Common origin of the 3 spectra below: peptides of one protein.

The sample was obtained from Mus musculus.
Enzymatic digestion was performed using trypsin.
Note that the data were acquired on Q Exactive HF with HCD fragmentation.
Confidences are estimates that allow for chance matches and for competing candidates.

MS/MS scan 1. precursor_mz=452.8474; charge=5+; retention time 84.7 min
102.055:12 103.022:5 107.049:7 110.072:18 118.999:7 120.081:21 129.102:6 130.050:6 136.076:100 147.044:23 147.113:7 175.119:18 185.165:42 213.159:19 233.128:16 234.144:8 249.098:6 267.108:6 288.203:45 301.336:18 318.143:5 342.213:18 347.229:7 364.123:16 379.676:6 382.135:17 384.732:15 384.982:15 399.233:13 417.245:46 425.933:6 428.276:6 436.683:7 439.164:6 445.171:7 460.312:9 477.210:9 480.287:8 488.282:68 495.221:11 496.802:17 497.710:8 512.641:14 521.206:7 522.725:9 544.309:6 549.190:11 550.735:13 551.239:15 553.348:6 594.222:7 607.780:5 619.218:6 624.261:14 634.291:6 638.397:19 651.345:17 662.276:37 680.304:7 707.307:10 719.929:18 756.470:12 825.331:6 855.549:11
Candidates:
1. EHDIETPYGLLHVVIRGSPK (0.98)
Fragment assignments:
imm. Y	136.076
y9-NH3++	488.282
internal VI-CO	185.165
y12++	638.397
internal VI	213.159
y13++	719.929
imm. H	110.072
b3	382.135
y9++	496.802
b3-H2O	364.123
b5	624.261
y14+++	512.641
y7	756.470
a1	102.055
b4	495.221
y8	855.549
b6-H2O	707.307
b4-H2O	477.210
y13+++	480.287
y1	147.113
y1-H2O	129.102
internal PYGLL	544.309
b2	267.108
y12+++	425.933
y8++	428.276
y10++	553.348
b2-H2O	249.098
internal PYG	318.143

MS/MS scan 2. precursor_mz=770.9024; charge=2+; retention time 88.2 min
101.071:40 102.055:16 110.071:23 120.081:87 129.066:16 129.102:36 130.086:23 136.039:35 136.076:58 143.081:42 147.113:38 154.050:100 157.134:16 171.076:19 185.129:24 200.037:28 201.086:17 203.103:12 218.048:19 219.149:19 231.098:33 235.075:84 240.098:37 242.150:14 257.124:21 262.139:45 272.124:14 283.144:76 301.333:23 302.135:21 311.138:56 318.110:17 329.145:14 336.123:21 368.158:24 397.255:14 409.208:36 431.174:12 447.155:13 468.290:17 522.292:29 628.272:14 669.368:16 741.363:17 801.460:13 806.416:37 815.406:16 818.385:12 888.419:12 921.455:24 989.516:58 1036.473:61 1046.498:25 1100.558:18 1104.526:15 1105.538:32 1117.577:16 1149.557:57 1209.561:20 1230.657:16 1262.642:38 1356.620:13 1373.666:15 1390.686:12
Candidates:
1. YFLQGMGYIAHLK (0.99)
Fragment assignments:
imm. F	120.081
a2	283.144
y9	989.516
imm. Y	136.076
b2	311.138
imm. Q	101.071
y1	147.113
y1-H2O	129.102
imm. H	110.071
y1-NH3	130.086
y10-NH3	1100.558
y4	468.290
y10	1117.577
y11	1230.657
y3	397.255
y7	801.460

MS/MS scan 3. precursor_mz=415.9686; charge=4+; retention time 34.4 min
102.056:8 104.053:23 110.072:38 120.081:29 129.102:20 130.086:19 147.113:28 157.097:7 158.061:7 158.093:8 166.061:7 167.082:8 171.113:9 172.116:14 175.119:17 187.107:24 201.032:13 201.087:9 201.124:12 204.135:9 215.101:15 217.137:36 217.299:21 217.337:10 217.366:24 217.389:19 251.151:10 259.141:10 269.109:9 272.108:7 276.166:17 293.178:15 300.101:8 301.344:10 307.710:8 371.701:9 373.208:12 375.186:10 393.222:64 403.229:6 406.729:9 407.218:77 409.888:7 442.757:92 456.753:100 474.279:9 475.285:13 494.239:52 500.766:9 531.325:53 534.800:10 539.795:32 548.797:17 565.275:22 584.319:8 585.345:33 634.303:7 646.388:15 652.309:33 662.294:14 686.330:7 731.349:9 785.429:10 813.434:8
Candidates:
1. DRRLSGGAVPSASMTR (0.99)
Fragment assignments:
b9++	456.753
b8++	407.218
y4	494.239
y6	652.309
b11-H2O++	539.795
imm. M	104.053
y5	565.275
y2	276.166
y1	175.119
b11++	548.797
y2-NH3	259.141
y7++	375.186
b7++	371.701
y7-H2O	731.349
y1-NH3	158.093
b12++	584.319
b8	813.434
y6-H2O	634.303

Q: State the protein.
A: Protein NDRG4 (Ndrg4, Q8BTG7).

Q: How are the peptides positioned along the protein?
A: EHDIETPYGLLHVVIRGSPK (8-27), YFLQGMGYIAHLK (281-293), DRRLSGGAVPSASMTR (294-309).

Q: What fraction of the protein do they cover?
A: 49 of the 352 residues, or 14%.